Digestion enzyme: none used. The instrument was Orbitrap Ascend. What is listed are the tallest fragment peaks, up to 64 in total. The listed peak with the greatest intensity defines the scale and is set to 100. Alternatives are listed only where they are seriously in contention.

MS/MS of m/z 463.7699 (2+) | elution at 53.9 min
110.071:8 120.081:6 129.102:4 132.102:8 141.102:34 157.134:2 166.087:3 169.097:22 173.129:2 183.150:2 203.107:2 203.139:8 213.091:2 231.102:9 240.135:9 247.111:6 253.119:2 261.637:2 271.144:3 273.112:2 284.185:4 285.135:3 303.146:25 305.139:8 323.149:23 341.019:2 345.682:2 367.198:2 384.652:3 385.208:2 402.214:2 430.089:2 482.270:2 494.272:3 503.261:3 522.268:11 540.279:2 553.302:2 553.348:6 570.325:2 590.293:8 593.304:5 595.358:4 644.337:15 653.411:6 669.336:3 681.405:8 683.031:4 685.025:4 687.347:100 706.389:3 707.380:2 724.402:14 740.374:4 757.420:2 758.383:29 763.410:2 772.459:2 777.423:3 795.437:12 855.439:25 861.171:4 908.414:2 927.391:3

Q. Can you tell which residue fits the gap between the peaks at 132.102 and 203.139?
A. The distance between the peaks is 71.037, which fits the residue mass of alanine (A), 71.037.

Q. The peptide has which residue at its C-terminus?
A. L/I, leucine or isoleucine.

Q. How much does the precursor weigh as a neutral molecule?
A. 925.525 Da [(m/z − 1.00728) × 2].

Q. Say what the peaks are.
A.
169.097  b(4)-17^2+
724.402  b(7)
795.437  b(8)
132.102  y(1)
203.139  y(2)
595.358  b(6)
706.389  b(7)-18
777.423  b(8)-18
707.380  b(7)-17
772.459  y(7)
482.270  b(5)

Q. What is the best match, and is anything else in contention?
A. GPAKQLEAL (almost certain, 99%)
Further peaks fit a co-eluting peptide: APAPSTVHF, charge 2, m/z 463.74; its peaks: y(1) 166.087, b(3) 240.135, y(2) 303.146, y(3) 402.214, y(4) 503.261, y(5) 590.293, y(6) 687.347, y(7) 758.383, y(8) 855.439